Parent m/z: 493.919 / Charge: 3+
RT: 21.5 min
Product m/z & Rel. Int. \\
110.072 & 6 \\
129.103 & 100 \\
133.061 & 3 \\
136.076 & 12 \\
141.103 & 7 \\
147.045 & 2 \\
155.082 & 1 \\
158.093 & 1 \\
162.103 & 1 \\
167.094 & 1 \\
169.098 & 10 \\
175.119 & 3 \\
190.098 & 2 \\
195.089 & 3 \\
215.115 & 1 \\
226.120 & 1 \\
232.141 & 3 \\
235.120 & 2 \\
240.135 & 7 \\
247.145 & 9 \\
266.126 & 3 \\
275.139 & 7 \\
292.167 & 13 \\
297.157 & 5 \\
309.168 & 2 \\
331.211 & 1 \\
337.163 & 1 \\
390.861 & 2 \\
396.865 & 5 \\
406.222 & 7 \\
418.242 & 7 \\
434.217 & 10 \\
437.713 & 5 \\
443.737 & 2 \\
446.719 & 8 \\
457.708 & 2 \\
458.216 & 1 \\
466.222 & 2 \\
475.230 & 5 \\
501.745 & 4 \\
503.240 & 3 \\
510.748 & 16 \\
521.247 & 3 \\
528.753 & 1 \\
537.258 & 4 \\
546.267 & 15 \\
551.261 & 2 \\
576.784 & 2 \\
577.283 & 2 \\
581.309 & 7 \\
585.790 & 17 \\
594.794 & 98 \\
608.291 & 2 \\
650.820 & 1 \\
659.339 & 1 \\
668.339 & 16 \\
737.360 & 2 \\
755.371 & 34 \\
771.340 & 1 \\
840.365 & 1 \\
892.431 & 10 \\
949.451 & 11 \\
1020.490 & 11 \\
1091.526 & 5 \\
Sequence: YKPAAGHSSYSVGR [confident, 99%]
Modifications: none
Elemental formula: C65H98N20O20
Share of listed intensity explained: 71%
Bond coverage: 12 of 13
Protein: Neuropeptide B (NPB, Q8NG41)
Position in protein: 26-39
Residues whose order the peaks leave open: Y1-K2
Fragment assignments:
immonium H 110.072
immonium Y 136.076
int PA-CO 141.103
y1-NH3 158.093
int GH-CO 167.094
int PA 169.098
y1 175.119
int GH 195.089
y2-NH3 215.115
y2 232.141
int PAA 240.135
int AGH 266.126
b2-NH3 275.139
b2 292.167
int PAAG 297.157
y3 331.211
int AAGH 337.163
y12^3 396.865
y4 418.242
int PAAGH 434.217
y8-H2O^2 437.713
y8^2 446.719
y9-H2O^2 466.222
y9^2 475.230
y10-H2O^2 501.745
y10^2 510.748
int PAAGHS 521.247
y11-H2O^2 537.258
y11^2 546.267
y5 581.309
y12-H2O^2 585.790
y12^2 594.794
y6 668.339
y7-H2O 737.360
y7 755.371
y8 892.431
y9 949.451
y10 1020.490
y11 1091.526

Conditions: Origin (species): Homo sapiens. Precursor fragmentation: HCD.